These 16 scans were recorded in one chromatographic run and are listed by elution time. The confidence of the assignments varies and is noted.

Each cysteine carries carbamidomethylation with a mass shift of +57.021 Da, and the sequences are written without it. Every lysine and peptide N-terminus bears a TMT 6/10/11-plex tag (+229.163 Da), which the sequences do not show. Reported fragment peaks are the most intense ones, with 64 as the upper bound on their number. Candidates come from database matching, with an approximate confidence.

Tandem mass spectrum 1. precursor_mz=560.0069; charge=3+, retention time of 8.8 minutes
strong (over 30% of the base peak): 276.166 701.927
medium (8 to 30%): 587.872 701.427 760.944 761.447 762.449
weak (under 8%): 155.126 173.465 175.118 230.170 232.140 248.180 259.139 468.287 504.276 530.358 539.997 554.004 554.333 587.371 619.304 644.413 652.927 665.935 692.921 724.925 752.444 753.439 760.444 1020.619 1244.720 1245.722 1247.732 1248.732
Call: KKDDLDTR (99%)
Modifications: only the fixed ones | Monoisotopic mass: 1677.0030 Da | Bond coverage: 5 of 7 | From protein: Brix domain-containing protein (CTHT_0004820, G0RXZ3) | Taxon: Chaetomium thermophilum | Observed mass: 1676.999 Da
What each peak is:
175.12: y1
230.17: intact tag
259.14: y2-NH3
276.17: y2
504.28: y4
530.36: b3 2+
554.00: precursor-H2O 3+
554.33: precursor-NH3 3+
587.87: b4 2+
619.30: y5
644.41: b5 2+
692.92: b6-H2O 2+
701.93: b6 2+
752.44: b7 2+

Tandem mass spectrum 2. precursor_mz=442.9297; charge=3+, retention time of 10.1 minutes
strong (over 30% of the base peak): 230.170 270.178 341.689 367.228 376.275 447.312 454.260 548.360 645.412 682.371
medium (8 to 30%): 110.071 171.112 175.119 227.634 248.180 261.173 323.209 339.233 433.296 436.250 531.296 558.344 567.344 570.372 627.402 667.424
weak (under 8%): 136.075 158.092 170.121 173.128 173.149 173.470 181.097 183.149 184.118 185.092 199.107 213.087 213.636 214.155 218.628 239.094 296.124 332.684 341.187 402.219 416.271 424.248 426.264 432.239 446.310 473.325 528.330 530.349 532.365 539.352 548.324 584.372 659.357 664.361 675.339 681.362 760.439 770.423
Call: HSIDPTAK (99%)
Modifications: only the fixed ones | Monoisotopic mass: 1325.7709 Da | Bond coverage: 7 of 7 | From protein: Protein kinase domain-containing protein (CTHT_0036940, G0S7N3) | Taxon: Chaetomium thermophilum | Observed mass: 1325.767 Da
What each peak is:
110.07: imm H
171.11: internal PT-CO
181.10: internal PT-H2O
184.12: b1 2+
185.09: internal DP-CO
199.11: internal PT
213.09: internal DP
218.63: b2-H2O 2+
227.63: b2 2+
230.17: intact tag
323.21: y4 2+
332.68: b4-H2O 2+
339.23: a1
341.69: b4 2+
367.23: b1
376.28: y1
426.26: a2
436.25: b2-H2O
447.31: y2
454.26: b2
530.35: y3-H2O
539.35: a3
548.36: y3
567.34: b3
627.40: y4-H2O
645.41: y4
664.36: b4-H2O
682.37: b4
760.44: y5

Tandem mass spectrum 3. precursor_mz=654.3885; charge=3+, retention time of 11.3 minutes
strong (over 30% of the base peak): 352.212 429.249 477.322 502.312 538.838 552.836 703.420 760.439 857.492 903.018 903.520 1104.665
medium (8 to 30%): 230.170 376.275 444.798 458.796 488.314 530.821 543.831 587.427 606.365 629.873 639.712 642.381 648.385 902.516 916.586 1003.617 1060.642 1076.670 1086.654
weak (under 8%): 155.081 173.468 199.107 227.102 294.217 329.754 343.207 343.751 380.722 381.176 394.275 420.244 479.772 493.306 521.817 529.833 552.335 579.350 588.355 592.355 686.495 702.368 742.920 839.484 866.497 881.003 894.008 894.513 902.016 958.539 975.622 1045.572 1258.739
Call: KVTESTPGPETK (99%)
Modifications: only the fixed ones | Monoisotopic mass: 1960.1449 Da | Bond coverage: 11 of 11 | From protein: Altered inheritance of mitochondria protein 21 (CTHT_0042770, G0SAM1) | Taxon: Chaetomium thermophilum | Observed mass: 1960.144 Da
What each peak is:
155.08: internal PG
199.11: internal TP
227.10: internal PE
230.17: intact tag
294.22: b1 2+
343.21: y4-H2O 2+
343.75: b2 2+
352.21: y4 2+
376.28: y1
380.72: y5 2+
381.18: internal PGPE
394.28: b3 2+
420.24: y6-H2O 2+
429.25: y6 2+
458.80: b4 2+
477.32: y2
479.77: y7 2+
493.31: b5-H2O 2+
502.31: b5 2+
543.83: b6-H2O 2+
552.84: b6 2+
587.43: b1
588.36: y3-H2O
592.36: b7-H2O 2+
606.37: y3
629.87: b8 2+
648.39: precursor-H2O 3+
686.50: b2
703.42: y4
742.92: b10 2+
760.44: y5
839.48: y6-H2O
857.49: y6
916.59: b4
958.54: y7
975.62: a5
1003.62: b5
1045.57: y8
1076.67: a6
1086.65: b6-H2O
1104.67: b6
1258.74: b8

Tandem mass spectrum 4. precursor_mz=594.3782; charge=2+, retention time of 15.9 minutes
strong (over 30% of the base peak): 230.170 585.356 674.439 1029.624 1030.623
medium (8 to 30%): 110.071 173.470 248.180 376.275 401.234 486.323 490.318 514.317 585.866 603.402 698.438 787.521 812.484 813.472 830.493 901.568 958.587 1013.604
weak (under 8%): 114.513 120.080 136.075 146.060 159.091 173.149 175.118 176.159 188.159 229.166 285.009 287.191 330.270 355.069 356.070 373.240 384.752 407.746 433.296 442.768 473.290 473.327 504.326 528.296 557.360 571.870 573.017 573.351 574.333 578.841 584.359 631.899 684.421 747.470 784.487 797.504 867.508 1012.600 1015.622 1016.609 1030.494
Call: GNIALNK (99%)
Modifications: only the fixed ones | Monoisotopic mass: 1186.7440 Da | Bond coverage: 6 of 6 | From protein: Nucleoporin NUP152 (NUP152, G0SDP9) | Taxon: Chaetomium thermophilum | Observed mass: 1186.742 Da
What each peak is:
230.17: intact tag
287.19: b1
373.24: a2
376.28: y1
401.23: b2
473.29: y2-NH3
486.32: a3
490.32: y2
514.32: b3
557.36: a4
585.36: b4
585.87: precursor-NH3 2+
603.40: y3
674.44: y4
698.44: b5
784.49: a6
787.52: y5
812.48: b6
901.57: y6

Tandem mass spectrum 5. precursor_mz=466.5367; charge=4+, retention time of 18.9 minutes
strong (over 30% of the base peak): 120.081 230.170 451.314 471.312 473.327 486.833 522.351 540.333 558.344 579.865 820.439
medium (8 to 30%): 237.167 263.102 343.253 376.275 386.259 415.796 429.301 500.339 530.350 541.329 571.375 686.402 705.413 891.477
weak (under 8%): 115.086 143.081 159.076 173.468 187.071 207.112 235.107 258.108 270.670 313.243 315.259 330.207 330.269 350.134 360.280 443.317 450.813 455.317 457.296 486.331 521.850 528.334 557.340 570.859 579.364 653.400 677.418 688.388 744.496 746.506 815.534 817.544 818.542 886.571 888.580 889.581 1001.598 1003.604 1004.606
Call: LQSFDAAAKPK (99%)
Modifications: only the fixed ones | Monoisotopic mass: 1862.1234 Da | Bond coverage: 10 of 10 | From protein: Uncharacterized protein (CTHT_0069760, G0SHE7) | Taxon: Chaetomium thermophilum | Observed mass: 1862.118 Da
What each peak is:
115.09: internal AA-CO
120.08: imm F
143.08: internal AA
159.08: internal DA-CO
187.07: internal DA
207.11: internal SF-CO
230.17: intact tag
235.11: internal SF
237.17: y2 2+
258.11: internal DAA
263.10: internal FD
315.26: a1
343.25: b1
350.13: internal SFD
376.28: y1
415.80: y3 2+
429.30: internal AK
443.32: a2
451.31: y4 2+
455.32: y2-H2O
471.31: b2
473.33: y2
486.83: y5 2+
500.34: internal AAK
522.35: y6 2+
530.35: a3
540.33: b3-H2O
558.34: b3
570.86: y7-H2O 2+
571.38: internal AAAK
579.87: y7 2+
653.40: y8 2+
677.42: a4
688.39: b4-NH3
705.41: b4
820.44: b5
891.48: b6

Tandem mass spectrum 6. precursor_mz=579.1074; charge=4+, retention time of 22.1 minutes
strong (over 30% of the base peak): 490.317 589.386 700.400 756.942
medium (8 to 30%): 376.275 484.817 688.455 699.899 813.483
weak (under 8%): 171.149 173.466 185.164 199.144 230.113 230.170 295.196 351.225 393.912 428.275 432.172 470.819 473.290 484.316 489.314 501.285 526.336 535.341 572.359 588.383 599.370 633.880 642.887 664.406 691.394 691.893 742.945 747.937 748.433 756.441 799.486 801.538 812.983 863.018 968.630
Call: KGGPGITQSDLLVVNK (99%)
Modifications: only the fixed ones | Monoisotopic mass: 2312.4036 Da | Bond coverage: 11 of 15 | From protein: Urease accessory protein ureG-like protein (CTHT_0002190, G0RZ97) | Taxon: Chaetomium thermophilum | Observed mass: 2312.400 Da
What each peak is:
171.15: internal VV-CO
199.14: internal VV
230.11: internal TQ
230.17: intact tag
295.20: y3 2+
376.28: y1
428.28: b5 2+
432.17: internal TQSD
473.29: y2-NH3
484.82: b6 2+
490.32: y2
526.34: b7-H2O 2+
535.34: b7 2+
572.36: y3-NH3
589.39: y3
599.37: b8 2+
633.88: b9-H2O 2+
642.89: b9 2+
688.46: y4
691.39: b10-H2O 2+
691.89: b10-NH3 2+
700.40: b10 2+
747.94: b11-H2O 2+
748.43: b11-NH3 2+
756.94: b11 2+
801.54: y5
813.48: b12 2+
863.02: b13 2+
968.63: b6

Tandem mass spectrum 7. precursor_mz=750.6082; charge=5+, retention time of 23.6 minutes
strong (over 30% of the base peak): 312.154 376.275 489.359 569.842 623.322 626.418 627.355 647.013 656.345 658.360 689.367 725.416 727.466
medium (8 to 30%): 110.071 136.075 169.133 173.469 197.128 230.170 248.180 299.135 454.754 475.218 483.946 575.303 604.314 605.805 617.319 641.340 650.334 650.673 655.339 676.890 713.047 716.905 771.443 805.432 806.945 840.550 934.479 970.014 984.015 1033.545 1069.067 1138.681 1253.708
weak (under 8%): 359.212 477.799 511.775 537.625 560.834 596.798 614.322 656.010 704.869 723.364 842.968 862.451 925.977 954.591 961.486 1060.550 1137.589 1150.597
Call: ELADIHNDKDNSGVVAYPVDPSNLTHLK (99%)
Modifications: only the fixed ones | Monoisotopic mass: 3748.0040 Da | Bond coverage: 22 of 27 | From protein: Ubiquitin-conjugating enzyme E2 2 (CTHT_0068810, G0SH59) | Taxon: Chaetomium thermophilum | Observed mass: 3748.005 Da
What each peak is:
110.07: imm H
136.08: imm Y
169.13: internal PV-CO
197.13: internal PV
230.17: intact tag
299.14: internal PSN
312.15: internal PVD
359.21: b1
376.28: y1
454.75: b6 2+
475.22: internal YPVD
477.80: y6 2+
483.95: y11 3+
489.36: y2
511.78: b7 2+
560.83: y8-H2O 2+
569.84: y8 2+
575.30: b11 3+
604.31: b12 3+
623.32: b13 3+
626.42: y3
627.36: y9 2+
656.35: b14 3+
658.36: b4
676.89: y10 2+
689.37: b15 3+
713.05: b16 3+
716.91: y11-NH3 2+
725.42: y11 2+
727.47: y4
771.44: b5
805.43: b10 2+
806.95: y12 2+
840.55: y5
862.45: b11 2+
934.48: b13 2+
954.59: y6
984.02: b14 2+
1033.55: b15 2+
1060.55: b16-NH3 2+
1069.07: b16 2+
1138.68: y8
1150.60: b17 2+
1253.71: y9

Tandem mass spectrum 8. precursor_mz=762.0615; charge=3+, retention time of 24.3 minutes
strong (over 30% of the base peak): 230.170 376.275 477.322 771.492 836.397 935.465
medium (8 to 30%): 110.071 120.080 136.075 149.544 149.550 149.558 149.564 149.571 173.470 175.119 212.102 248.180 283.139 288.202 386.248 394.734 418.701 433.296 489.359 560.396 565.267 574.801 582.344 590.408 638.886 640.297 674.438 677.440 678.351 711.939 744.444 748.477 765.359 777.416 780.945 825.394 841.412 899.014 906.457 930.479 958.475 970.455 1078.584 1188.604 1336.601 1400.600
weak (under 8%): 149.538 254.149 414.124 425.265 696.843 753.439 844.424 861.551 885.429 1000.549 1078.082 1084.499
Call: MGM[Oxidation]LYENSNDIPNAIK (55%) / M[Oxidation]GMLYENSNDIPNAIK (40%)
From protein: Chitin synthase-like protein (CTHT_0049020, G0SB61) | Taxon: Chaetomium thermophilum | Observed mass: 2283.163 Da
What each peak is for the first candidate:
136.08: imm Y
230.17: intact tag
283.14: internal PNA
376.28: y1
386.25: y5 2+
489.36: y2
560.40: y3
565.27: b3
674.44: y4
678.35: b4
771.49: y5
777.42: b5-CH4SO
841.41: b5
906.46: b6-CH4SO
970.46: b6
1084.50: b7
1336.60: b10-CH4SO
1400.60: b10

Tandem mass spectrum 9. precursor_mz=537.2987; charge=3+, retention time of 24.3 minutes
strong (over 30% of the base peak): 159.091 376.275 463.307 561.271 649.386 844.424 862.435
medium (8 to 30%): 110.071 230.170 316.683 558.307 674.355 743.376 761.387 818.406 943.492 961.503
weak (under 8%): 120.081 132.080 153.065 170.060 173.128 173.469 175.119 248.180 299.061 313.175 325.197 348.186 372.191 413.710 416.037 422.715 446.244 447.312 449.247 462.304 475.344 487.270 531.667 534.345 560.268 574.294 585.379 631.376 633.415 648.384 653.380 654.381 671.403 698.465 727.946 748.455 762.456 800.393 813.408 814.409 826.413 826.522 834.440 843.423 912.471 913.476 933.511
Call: SEDLSTVWSK (99%)
Modifications: only the fixed ones | Monoisotopic mass: 1608.8765 Da | Bond coverage: 8 of 9 | From protein: Eukaryotic translation initiation factor 2A (CTHT_0017410, G0S2J1) | Taxon: Chaetomium thermophilum | Observed mass: 1608.874 Da
What each peak is:
159.09: imm W
230.17: intact tag
316.68: y3-NH3 2+
325.20: y3 2+
376.28: y1
446.24: b2
463.31: y2
561.27: b3
631.38: y3-H2O
649.39: y3
674.36: b4
743.38: b5-H2O
748.46: y4
761.39: b5
834.44: a6
844.42: b6-H2O
862.44: b6
933.51: a7
943.49: b7-H2O
961.50: b7
Likely co-fragmented peptide: ADAAHVCFLFAR [z=3] - y1 175.12, b3 487.27, b4 558.31, y5 653.38, y6 813.41, y7 912.47

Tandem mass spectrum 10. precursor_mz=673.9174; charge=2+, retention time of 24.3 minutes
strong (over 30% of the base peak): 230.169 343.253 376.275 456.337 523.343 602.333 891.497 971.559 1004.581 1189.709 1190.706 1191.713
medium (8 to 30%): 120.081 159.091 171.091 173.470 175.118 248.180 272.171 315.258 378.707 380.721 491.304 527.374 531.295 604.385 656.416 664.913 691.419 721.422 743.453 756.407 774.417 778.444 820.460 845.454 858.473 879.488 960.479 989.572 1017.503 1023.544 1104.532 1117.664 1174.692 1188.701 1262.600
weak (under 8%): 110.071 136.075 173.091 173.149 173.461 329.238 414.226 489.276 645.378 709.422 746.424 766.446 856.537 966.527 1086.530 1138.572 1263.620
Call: ILAESLDK (99%)
Modifications: only the fixed ones | Monoisotopic mass: 1345.8223 Da | Bond coverage: 7 of 7 | From protein: Nucleolar protein 56 (CTHT_0018510, G0S2U4) | Taxon: Chaetomium thermophilum | Observed mass: 1345.820 Da
What each peak is:
230.17: intact tag
315.26: a1
343.25: b1
376.28: y1
456.34: b2
491.30: y2
527.37: b3
604.39: y3
656.42: b4
664.91: precursor-H2O 2+
691.42: y4
743.45: b5
820.46: y5
856.54: b6
891.50: y6
971.56: b7
1004.58: y7

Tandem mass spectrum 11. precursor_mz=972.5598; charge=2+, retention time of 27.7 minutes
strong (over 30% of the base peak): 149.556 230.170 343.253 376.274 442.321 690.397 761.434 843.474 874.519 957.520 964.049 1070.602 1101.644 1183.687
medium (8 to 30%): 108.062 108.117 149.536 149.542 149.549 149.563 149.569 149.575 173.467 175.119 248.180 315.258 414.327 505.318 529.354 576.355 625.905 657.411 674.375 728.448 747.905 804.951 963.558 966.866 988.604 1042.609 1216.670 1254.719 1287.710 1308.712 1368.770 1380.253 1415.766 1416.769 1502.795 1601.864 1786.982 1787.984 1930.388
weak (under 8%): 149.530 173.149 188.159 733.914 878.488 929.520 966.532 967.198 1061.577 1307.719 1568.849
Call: LVSQADNIIANAEK (99%)
Modifications: only the fixed ones | Monoisotopic mass: 1943.1093 Da | Bond coverage: 13 of 13 | From protein: Homoaconitase, mitochondrial (CTHT_0069590, G0SHD0) | Taxon: Chaetomium thermophilum | Observed mass: 1943.105 Da
What each peak is:
230.17: intact tag
315.26: a1
343.25: b1
376.27: y1
414.33: a2
442.32: b2
505.32: y2
529.35: b3
576.36: y3
657.41: b4
690.40: y4
728.45: b5
761.43: y5
843.47: b6
874.52: y6
929.52: a7
957.52: b7
963.56: precursor-H2O 2+
964.05: precursor-NH3 2+
1042.61: a8
1070.60: b8
1101.64: y8
1183.69: b9
1216.67: y9
1254.72: b10
1287.71: y10
1368.77: b11
1415.77: y11
1416.77: y11 isotope
1502.80: y12
1568.85: b13
1601.86: y13

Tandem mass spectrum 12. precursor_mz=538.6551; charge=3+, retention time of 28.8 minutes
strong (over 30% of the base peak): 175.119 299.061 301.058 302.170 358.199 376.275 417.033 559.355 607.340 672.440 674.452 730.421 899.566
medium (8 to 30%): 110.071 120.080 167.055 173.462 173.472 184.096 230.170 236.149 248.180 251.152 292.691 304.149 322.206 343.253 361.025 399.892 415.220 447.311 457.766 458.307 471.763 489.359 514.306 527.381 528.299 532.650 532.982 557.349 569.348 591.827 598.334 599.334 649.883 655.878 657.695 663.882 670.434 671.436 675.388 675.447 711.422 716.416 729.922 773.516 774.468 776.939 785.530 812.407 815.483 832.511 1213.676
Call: DRVDNLLTGILR (99%)
Modifications: only the fixed ones | Monoisotopic mass: 1612.9463 Da | Bond coverage: 9 of 11 | From protein: Mannan endo-1,6-alpha-mannosidase (CTHT_0020800, G0S3F2) | Taxon: Chaetomium thermophilum | Observed mass: 1612.943 Da
What each peak is:
175.12: y1
230.17: intact tag
251.15: b2 2+
358.20: b4 2+
415.22: b5 2+
458.31: y4
471.76: b6 2+
532.65: precursor-H2O 3+
532.98: precursor-NH3 3+
559.36: y5
598.33: b9-H2O 2+
607.34: b9 2+
663.88: b10 2+
672.44: y6
711.42: b11-H2O 2+
785.53: y7
812.41: b5-NH3
899.57: y8
1213.68: b9

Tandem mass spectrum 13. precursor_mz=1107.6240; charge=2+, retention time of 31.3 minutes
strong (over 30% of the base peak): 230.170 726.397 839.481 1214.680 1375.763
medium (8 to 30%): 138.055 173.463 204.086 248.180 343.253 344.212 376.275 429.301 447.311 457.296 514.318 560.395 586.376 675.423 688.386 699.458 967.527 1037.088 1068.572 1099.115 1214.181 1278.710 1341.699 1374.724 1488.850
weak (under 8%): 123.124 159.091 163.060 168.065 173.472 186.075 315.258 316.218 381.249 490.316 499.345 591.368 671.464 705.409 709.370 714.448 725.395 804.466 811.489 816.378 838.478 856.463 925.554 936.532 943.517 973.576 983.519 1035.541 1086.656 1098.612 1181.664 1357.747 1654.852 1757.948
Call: NLGPDLPPLTYEDLAK (99%)
Modifications: only the fixed ones | Monoisotopic mass: 2213.2349 Da | Bond coverage: 14 of 15 | From protein: Uncharacterized protein (CTHT_0058120, G0SCR1) | Taxon: Chaetomium thermophilum | Observed mass: 2213.233 Da
What each peak is:
230.17: intact tag
316.22: a1
344.21: b1
376.28: y1
429.30: a2
447.31: y2
457.30: b2
514.32: b3
560.40: y3
675.42: y4
688.39: y10 2+
709.37: b5-NH3
726.40: b5
804.47: y5
811.49: a6
839.48: b6
936.53: b7
967.53: y6
1068.57: y7
1098.61: precursor-H2O 2+
1099.12: precursor-NH3 2+
1181.66: y8
1278.71: y9
1357.75: y10-H2O
1375.76: y10
1488.85: y11
1654.85: b13
1757.95: y14

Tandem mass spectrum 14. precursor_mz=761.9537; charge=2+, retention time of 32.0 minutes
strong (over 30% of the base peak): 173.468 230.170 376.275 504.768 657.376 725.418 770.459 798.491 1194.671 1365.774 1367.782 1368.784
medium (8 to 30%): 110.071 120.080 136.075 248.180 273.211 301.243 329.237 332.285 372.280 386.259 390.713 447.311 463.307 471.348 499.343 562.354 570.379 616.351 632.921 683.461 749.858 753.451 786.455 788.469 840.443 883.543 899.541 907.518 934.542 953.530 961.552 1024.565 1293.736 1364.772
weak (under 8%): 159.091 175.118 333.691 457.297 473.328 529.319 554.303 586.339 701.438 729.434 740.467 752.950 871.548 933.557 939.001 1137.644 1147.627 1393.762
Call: VGLALDYWK (99%)
Modifications: only the fixed ones | Monoisotopic mass: 1521.8961 Da | Bond coverage: 8 of 8 | From protein: Mediator of RNA polymerase II transcription subunit 1 (CTHT_0063280, G0SEC7) | Taxon: Chaetomium thermophilum | Observed mass: 1521.893 Da
What each peak is:
136.08: imm Y
159.09: imm W
230.17: intact tag
301.24: a1
329.24: b1
376.28: y1
386.26: b2
471.35: a3
499.34: b3
562.35: y2
570.38: b4
683.46: b5
725.42: y3
752.95: precursor-H2O 2+
753.45: precursor-H2O 2+ isotope
798.49: b6
840.44: y4
933.56: a7
953.53: y5
961.55: b7
1024.57: y6
1137.64: y7
1147.63: b8
1194.67: y8

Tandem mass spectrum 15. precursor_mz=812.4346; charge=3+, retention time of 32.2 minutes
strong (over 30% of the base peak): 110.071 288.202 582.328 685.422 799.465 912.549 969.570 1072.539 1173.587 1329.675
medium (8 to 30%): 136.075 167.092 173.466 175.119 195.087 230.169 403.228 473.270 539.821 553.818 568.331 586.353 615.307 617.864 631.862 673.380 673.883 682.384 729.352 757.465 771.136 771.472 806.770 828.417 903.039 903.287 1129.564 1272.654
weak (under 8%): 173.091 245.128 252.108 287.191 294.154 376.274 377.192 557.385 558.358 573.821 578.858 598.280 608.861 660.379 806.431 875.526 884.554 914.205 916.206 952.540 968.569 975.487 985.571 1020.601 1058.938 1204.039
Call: GWIVNLGHGVTPFVNPDDLR (99%)
Modifications: only the fixed ones | Monoisotopic mass: 2434.2960 Da | Bond coverage: 18 of 19 | From protein: Uroporphyrinogen decarboxylase (CTHT_0053660, G0SBI1) | Taxon: Chaetomium thermophilum | Observed mass: 2434.282 Da
What each peak is:
110.07: imm H
167.09: internal GH-CO
175.12: y1
195.09: internal GH
230.17: intact tag
245.13: internal PF
252.11: internal GHG
287.19: b1
288.20: y2
294.15: internal HGV
403.23: y3
473.27: b2
553.82: b8 2+
558.36: a3
582.33: b9 2+
586.35: b3
598.28: y5-NH3
615.31: y5
631.86: b10 2+
673.38: b11-H2O 2+
673.88: b11-H2O 2+ isotope
682.38: b11 2+
685.42: b4
729.35: y6
771.47: a5
799.47: b5
806.43: precursor-H2O 3+
806.77: precursor-H2O 3+ isotope
828.42: y7
884.55: a6
912.55: b6
952.54: b7-NH3
969.57: b7
975.49: y8
1072.54: y9
1173.59: y10
1272.65: y11
1329.68: y12

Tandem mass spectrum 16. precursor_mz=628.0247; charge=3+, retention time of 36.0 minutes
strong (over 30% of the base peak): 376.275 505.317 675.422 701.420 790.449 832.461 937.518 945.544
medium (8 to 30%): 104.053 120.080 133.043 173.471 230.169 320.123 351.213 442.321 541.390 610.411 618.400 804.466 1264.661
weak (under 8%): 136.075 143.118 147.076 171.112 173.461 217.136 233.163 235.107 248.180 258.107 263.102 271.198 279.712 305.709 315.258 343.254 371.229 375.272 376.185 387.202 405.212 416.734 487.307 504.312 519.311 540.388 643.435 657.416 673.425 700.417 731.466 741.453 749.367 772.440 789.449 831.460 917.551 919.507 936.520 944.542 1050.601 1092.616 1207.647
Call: IVVCMIFDGLEK (99%)
Modifications: only the fixed ones | Monoisotopic mass: 1881.0510 Da | Bond coverage: 11 of 11 | From protein: Chitin synthase (CTHT_0051660, G0SDG1) | Taxon: Chaetomium thermophilum | Observed mass: 1881.052 Da
What each peak is:
104.05: imm M
120.08: imm F
133.04: imm C(cam)
143.12: internal GL-CO
171.11: internal GL
230.17: intact tag
235.11: internal FD-CO
263.10: internal FD
315.26: a1
320.12: internal FDG
343.25: b1
376.19: internal IFD
376.28: y1
442.32: b2
487.31: y2-H2O
505.32: y2
541.39: b3
618.40: y3
657.42: y4-H2O
673.43: a4
675.42: y4
701.42: b4
772.44: y5-H2O
790.45: y5
804.47: a5
832.46: b5
917.55: a6
919.51: y6-H2O
937.52: y6
945.54: b6
1050.60: y7
1092.62: b7
1207.65: b8
1264.66: b9

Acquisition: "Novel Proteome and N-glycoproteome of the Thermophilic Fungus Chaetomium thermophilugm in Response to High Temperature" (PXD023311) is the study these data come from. The sample was obtained from Thermochaetoides thermophila. The study asks how the thermophilic fungus Chaetomium thermophilum adapts to high temperature. Mycelia grown for 3 days at the minimum, optimum and maximum growth temperatures (30, 50 and 55 °C) were compared by TMT-labelled quantitative proteomics and HILIC-enriched N-glycoproteomics. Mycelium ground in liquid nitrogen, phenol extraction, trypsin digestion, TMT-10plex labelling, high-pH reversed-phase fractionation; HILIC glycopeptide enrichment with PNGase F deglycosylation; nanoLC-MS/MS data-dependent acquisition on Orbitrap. Cleavage enzyme: trypsin. The mass spectrometer used was Q Exactive Plus, with HCD as the fragmentation method.